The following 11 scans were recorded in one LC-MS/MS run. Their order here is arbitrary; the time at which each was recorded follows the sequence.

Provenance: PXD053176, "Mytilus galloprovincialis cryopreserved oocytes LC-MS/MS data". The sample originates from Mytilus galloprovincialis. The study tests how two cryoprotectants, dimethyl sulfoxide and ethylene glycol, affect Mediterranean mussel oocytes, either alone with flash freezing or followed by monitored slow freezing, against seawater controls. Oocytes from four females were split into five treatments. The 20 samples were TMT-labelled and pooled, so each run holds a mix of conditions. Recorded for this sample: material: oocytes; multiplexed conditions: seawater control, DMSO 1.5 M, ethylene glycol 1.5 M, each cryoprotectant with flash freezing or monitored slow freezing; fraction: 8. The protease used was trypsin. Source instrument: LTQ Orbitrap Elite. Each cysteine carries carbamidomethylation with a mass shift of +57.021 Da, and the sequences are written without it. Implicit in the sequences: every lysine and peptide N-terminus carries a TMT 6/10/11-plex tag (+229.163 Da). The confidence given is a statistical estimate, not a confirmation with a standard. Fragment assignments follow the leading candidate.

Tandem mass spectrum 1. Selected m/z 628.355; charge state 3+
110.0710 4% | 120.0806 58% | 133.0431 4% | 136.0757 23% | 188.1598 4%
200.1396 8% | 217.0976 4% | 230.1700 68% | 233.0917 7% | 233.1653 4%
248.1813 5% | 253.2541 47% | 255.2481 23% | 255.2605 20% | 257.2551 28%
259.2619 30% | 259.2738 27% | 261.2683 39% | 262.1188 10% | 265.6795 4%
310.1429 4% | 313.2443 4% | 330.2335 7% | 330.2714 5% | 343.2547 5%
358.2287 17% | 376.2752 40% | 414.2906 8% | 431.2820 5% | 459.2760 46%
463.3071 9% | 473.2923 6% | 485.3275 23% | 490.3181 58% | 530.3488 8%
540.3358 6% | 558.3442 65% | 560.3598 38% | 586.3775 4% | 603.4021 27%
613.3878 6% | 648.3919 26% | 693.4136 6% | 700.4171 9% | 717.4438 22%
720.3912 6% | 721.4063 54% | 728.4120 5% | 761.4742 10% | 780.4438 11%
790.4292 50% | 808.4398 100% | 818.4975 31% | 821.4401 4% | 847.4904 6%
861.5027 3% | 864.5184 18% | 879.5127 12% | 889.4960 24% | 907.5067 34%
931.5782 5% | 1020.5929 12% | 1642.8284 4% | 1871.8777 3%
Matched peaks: imm(C(cam)) (133.0431); imm(Y) (136.0757); intact tag (230.1700); b1 (343.2547); y1 (376.2752); b2 (414.2906); y2 (463.3071); b3 (485.3275); y3 (560.3598); b4 (648.3919); y4 (720.3912); b5 (761.4742); b6 (818.4975); y5 (821.4401); b7 (931.5782)
Possible peptides: {"IAAYLGLMTCPSK": "almost certain"}
Probably co-isolated: QTVYSVLFNLNK, 3+, precursor 628.70. Ions: b2 (459.2760); y2 (490.3181); b3 (558.3442); y3 (603.4021); y4 (717.4438); b4 (721.4063); b5 (808.4398); y5 (864.5184); b6 (907.5067); b7 (1020.5929)
tR = 163.2 min

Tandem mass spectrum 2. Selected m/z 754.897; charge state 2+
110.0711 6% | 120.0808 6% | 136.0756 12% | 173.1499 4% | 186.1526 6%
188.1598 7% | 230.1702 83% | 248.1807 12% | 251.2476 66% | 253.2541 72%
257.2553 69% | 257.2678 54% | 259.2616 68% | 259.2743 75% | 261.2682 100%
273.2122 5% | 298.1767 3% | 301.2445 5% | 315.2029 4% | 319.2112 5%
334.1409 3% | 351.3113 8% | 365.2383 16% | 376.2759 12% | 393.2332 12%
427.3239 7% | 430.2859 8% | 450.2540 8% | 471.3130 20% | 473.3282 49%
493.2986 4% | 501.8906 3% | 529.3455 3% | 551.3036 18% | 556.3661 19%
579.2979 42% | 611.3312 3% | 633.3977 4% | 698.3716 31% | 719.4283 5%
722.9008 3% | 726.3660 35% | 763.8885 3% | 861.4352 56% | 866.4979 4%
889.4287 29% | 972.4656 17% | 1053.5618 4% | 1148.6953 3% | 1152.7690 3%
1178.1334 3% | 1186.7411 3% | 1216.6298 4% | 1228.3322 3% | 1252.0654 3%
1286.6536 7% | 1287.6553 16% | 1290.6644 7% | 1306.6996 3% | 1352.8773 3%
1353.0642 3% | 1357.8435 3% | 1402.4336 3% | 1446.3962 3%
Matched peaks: imm(F) (120.0808); imm(Y) (136.0756); intact tag (230.1702); GEF internal (334.1409); a1 (365.2383); y1 (376.2759); b1 (393.2332); b2 (450.2540); y2 (473.3282); a3 (551.3036); y3-64 (556.3661); b3 (579.2979); a4 (698.3716); y4-64 (719.4283); precursor-64(2+) (722.9008); b4 (726.3660); a5 (861.4352); y5-64 (866.4979); b5 (889.4287); b6-64 (972.4656)
Possible peptides: {"YGEFYM(ox)PK": "almost certain"}
tR = 107.3 min

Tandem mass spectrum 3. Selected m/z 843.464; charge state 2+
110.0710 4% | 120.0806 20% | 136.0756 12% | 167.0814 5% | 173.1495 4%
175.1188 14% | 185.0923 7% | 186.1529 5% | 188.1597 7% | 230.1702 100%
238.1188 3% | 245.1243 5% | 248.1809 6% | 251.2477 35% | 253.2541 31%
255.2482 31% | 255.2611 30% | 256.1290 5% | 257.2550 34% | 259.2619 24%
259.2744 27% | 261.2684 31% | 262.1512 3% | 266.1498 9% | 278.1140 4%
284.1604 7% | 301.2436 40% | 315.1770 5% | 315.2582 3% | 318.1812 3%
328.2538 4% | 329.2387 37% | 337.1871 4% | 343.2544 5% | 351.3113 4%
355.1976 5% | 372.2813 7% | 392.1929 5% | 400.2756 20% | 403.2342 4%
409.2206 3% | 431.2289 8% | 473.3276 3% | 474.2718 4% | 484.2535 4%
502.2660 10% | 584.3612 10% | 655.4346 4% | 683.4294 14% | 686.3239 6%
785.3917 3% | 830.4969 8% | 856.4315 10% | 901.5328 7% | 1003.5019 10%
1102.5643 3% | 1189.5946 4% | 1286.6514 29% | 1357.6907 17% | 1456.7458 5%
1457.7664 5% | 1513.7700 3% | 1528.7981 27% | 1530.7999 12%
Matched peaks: imm(F) (120.0806); imm(Y) (136.0756); y1 (175.1188); intact tag (230.1702); APS-18 internal (238.1188); y2-17 (245.1243); APS internal (256.1290); y2 (262.1512); PSV-18 internal (266.1498); GGY internal (278.1140); PSV internal (284.1604); a1 (301.2436); VFA internal (318.1812); b1 (329.2387); APSV internal (355.1976); a2 (372.2813); y3-17 (392.1929); b2 (400.2756); y3 (409.2206); PSVF internal (431.2289); PSVFA internal (502.2660); b4 (584.3612); a5 (655.4346); b5 (683.4294); y6 (686.3239); y7 (785.3917); b6 (830.4969); y8 (856.4315); b7 (901.5328); y9 (1003.5019); y10 (1102.5643); y11 (1189.5946); y12 (1286.6514); y13 (1357.6907)
Possible peptides: {"VAPSVFAVGGYFSR": "almost certain"}
tR = 154.0 min

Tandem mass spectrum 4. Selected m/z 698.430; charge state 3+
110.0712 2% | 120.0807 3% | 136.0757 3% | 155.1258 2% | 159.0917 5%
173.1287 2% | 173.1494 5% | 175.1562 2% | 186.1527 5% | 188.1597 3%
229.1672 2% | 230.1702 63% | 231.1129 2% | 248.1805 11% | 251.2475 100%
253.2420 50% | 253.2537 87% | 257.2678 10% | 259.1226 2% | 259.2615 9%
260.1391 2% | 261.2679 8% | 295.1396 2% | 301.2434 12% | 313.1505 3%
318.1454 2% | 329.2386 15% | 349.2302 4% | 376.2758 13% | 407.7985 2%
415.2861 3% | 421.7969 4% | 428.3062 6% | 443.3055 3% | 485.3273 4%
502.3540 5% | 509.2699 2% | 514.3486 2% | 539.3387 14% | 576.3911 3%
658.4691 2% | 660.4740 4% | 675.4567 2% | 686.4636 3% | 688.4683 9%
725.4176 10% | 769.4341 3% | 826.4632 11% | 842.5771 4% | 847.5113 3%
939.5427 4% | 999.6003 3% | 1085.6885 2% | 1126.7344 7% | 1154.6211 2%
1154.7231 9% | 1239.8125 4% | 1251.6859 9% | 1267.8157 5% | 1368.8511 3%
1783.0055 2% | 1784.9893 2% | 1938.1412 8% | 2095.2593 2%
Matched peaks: imm(Y) (136.0757); imm(W) (159.0917); intact tag (230.1702); PSQ-18 internal (295.1396); a1 (301.2434); PSQ internal (313.1505); b1 (329.2386); y1 (376.2758); b4(2+) (421.7969); b2 (428.3062); b3 (485.3273); y2 (539.3387); y3 (725.4176); y4 (826.4632); b4 (842.5771); y5 (939.5427); a7 (1126.7344); y7 (1154.6211); b7 (1154.7231); a8 (1239.8125); y8 (1251.6859); b8 (1267.8157); b9 (1368.8511)
Possible peptides: {"VVGKPSQITWYK": "almost certain"}
tR = 101.9 min

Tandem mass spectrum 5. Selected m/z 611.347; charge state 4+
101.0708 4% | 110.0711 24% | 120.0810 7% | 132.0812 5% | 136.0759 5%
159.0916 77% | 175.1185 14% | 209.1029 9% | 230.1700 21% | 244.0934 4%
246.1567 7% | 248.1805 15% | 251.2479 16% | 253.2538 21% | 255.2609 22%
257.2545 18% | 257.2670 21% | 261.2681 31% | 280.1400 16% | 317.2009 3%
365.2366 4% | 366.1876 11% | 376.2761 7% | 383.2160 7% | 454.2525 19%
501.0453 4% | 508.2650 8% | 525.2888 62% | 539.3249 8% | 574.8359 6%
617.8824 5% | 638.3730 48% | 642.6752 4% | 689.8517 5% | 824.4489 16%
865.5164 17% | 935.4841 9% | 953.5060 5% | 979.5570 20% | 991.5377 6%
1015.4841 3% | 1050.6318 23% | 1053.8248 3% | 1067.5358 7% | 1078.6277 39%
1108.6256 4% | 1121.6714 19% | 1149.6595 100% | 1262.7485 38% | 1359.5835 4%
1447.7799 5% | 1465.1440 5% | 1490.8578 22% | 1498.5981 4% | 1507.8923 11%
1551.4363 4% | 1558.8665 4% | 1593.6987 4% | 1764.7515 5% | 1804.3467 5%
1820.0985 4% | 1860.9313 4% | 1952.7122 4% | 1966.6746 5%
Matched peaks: imm(Q) (101.0708); imm(H) (110.0711); imm(Y) (136.0759); imm(W) (159.0916); y1 (175.1185); AH internal (209.1029); intact tag (230.1700); DQ internal (244.0934); y2 (246.1567); AAH internal (280.1400); a1 (365.2366); y3-17 (366.1876); y3 (383.2160); y4 (454.2525); y5-17 (508.2650); y5 (525.2888); y6 (638.3730); y7 (824.4489); b3 (865.5164); y8-17 (935.4841); b5 (979.5570); a6 (1050.6318); y9 (1067.5358); b6 (1078.6277); a7 (1121.6714); b7 (1149.6595); b8 (1262.7485); b10 (1490.8578)
Possible peptides: {"YKDGGVAIIDQWIAAHAR": "almost certain"}
tR = 147.6 min

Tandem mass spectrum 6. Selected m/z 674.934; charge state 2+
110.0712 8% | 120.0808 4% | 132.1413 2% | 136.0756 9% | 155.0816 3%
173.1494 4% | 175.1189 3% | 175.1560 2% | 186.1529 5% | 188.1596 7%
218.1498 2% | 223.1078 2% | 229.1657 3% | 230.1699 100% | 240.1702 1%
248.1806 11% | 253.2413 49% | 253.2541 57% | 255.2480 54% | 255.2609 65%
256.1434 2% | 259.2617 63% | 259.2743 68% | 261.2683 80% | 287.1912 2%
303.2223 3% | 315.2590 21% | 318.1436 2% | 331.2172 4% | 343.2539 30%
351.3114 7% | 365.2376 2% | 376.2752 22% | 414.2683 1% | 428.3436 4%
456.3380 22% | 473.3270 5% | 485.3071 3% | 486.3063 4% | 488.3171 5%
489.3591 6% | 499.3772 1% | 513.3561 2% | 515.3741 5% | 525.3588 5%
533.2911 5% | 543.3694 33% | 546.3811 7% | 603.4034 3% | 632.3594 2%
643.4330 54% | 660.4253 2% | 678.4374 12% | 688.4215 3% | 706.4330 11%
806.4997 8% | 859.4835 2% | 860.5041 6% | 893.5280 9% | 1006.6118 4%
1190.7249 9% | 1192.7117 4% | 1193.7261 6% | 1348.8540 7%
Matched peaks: imm(Y) (136.0756); intact tag (230.1699); a1 (315.2590); YPG internal (318.1436); b1 (343.2539); y1 (376.2752); a2 (428.3436); b2 (456.3380); y2 (489.3591); a3 (515.3741); b3-18 (525.3588); b3 (543.3694); y3 (546.3811); y4 (643.4330); a4 (678.4374); b4-18 (688.4215); b4 (706.4330); y5 (806.4997); b6 (860.5041); y6 (893.5280); y7 (1006.6118); precursor (1348.8540)
Possible peptides: {"LLSYPGIK": "almost certain"}
tR = 129.6 min

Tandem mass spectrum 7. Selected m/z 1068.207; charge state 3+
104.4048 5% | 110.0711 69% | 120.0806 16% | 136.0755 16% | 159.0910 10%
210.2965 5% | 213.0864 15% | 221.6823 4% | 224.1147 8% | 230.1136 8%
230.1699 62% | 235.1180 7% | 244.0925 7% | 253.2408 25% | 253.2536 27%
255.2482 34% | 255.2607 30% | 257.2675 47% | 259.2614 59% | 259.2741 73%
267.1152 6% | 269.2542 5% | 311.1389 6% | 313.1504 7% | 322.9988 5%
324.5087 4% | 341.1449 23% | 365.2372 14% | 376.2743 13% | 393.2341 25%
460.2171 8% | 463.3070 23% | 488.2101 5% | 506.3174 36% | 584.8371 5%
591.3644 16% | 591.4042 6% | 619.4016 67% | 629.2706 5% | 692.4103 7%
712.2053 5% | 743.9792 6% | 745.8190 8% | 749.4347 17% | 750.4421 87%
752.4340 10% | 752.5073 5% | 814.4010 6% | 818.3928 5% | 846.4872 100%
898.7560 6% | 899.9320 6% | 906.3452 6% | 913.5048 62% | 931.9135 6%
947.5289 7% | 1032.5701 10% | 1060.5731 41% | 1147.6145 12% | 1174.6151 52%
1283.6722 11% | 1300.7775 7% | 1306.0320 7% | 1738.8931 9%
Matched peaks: imm(H) (110.0711); imm(F) (120.0806); imm(Y) (136.0755); imm(W) (159.0910); PD internal (213.0864); TQ internal (230.1136); intact tag (230.1699); HP internal (235.1180); DQ internal (244.0925); YF internal (311.1389); PDQ internal (341.1449); a1 (365.2372); y1 (376.2743); b1 (393.2341); y2 (463.3070); PDQF internal (488.2101); b2 (506.3174); y3 (591.3644); a3 (591.4042); b3 (619.4016); y4 (692.4103); y5 (749.4347); b4 (750.4421); y6 (846.4872); b5 (913.5048); y7 (947.5289); b6 (1060.5731); y9 (1147.6145); b7 (1174.6151)
Possible peptides: {"YLLMYFNHPDQFWAAETPGTQSK": "almost certain"}
tR = 177.3 min

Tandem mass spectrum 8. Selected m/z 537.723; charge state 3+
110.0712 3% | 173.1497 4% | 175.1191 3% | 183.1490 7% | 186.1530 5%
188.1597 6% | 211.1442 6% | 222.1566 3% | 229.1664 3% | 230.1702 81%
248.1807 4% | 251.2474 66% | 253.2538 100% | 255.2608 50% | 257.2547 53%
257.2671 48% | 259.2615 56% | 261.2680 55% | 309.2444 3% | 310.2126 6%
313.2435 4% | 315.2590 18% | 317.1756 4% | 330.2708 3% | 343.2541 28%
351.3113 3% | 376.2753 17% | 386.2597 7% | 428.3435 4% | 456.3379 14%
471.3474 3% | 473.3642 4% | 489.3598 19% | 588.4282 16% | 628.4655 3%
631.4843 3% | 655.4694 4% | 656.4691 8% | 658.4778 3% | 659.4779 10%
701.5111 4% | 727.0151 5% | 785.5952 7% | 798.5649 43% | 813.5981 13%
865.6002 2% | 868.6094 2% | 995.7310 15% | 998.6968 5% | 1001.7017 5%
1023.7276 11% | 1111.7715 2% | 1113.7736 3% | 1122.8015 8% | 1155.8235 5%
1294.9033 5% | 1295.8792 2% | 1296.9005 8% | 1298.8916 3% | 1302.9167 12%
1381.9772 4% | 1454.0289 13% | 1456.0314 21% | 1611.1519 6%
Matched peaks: intact tag (230.1702); PIV internal (310.2126); a1 (315.2590); b1 (343.2541); y1 (376.2753); a2 (428.3435); b2 (456.3379); y2-18 (471.3474); y2 (489.3598); y3 (588.4282); y4 (701.5111); a3 (785.5952); y5 (798.5649); b3 (813.5981); b5 (1023.7276); b6 (1122.8015); y6 (1155.8235); precursor (1611.1519)
Possible peptides: {"LIKPIVLK": "almost certain"}
tR = 123.5 min

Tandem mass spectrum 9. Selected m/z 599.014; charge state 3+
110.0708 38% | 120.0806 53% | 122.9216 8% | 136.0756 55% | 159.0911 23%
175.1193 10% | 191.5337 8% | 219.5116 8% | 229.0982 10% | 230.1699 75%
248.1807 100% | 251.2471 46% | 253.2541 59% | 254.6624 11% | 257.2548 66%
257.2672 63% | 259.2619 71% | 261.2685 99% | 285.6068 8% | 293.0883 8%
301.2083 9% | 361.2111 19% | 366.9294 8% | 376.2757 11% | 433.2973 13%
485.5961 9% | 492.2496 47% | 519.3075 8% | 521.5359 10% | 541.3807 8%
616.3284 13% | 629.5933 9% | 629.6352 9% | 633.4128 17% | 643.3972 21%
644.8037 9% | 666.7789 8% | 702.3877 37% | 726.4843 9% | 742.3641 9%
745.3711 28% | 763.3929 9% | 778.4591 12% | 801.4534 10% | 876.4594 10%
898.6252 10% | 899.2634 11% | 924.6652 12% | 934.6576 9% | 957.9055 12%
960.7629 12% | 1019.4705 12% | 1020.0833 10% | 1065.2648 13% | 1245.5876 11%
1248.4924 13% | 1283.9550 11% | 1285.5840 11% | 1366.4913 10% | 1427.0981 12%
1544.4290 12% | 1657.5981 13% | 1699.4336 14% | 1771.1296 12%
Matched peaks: imm(Y) (136.0756); intact tag (230.1699); b1 (361.2111); y1 (376.2757); y2 (433.2973); b2 (492.2496); y4 (633.4128); b4 (702.3877); b5 (801.4534)
Possible peptides: {"MMPIVYTPTVGK": "almost certain"}
tR = 143.0 min

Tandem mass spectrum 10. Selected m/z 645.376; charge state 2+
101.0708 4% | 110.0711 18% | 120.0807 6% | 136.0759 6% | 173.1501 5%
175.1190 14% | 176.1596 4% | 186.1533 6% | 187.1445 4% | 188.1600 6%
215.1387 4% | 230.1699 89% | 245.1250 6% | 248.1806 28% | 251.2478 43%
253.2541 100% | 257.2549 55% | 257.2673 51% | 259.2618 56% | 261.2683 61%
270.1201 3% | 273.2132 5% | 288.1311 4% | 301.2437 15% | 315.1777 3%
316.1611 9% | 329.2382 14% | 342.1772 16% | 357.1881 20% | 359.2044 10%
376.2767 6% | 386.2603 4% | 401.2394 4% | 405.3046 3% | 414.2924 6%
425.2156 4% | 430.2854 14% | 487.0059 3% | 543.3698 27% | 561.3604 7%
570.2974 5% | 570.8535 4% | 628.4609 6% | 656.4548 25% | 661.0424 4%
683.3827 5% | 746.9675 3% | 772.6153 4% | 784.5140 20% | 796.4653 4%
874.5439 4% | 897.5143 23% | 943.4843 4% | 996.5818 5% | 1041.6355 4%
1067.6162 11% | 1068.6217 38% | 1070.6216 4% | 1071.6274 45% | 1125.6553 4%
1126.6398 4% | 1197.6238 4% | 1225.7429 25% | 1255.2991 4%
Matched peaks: imm(Q) (101.0708); y1 (175.1190); intact tag (230.1699); y2-17 (245.1250); a1 (301.2437); b1 (329.2382); y3-17 (342.1772); y3 (359.2044); b2 (430.2854); b3 (543.3698); y5-64 (570.2974); a4 (628.4609); b4 (656.4548); y6-64 (683.3827); b5 (784.5140); y7-64 (796.4653); y8-64 (897.5143)
Possible peptides: {"VTLIQM(ox)PSR": "almost certain"}
tR = 95.6 min

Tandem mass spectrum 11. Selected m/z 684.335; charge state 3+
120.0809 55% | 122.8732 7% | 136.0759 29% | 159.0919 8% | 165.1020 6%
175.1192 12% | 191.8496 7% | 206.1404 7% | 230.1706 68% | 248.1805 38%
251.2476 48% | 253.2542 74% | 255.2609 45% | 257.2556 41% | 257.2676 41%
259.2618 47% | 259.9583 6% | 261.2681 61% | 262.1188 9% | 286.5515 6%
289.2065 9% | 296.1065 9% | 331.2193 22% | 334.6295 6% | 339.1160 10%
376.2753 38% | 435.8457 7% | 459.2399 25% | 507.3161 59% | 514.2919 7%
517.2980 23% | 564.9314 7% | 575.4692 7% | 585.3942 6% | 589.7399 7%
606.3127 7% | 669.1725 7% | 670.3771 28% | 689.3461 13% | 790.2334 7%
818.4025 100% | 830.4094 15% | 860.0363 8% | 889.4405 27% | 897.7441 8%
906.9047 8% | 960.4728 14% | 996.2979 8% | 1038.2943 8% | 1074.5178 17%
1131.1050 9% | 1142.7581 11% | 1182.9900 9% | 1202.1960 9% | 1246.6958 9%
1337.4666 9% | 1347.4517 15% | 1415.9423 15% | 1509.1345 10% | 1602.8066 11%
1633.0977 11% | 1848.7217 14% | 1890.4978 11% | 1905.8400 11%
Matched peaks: imm(F) (120.0809); imm(Y) (136.0759); imm(W) (159.0919); intact tag (230.1706); b1 (331.2193); y1 (376.2753); y2 (507.3161); b2 (517.2980); y3 (670.3771); b4 (818.4025); y4 (830.4094); b5 (889.4405); b6 (960.4728); b7 (1074.5178)
Possible peptides: {"TWWDAANFCYMK": "almost certain"}
tR = 169.1 min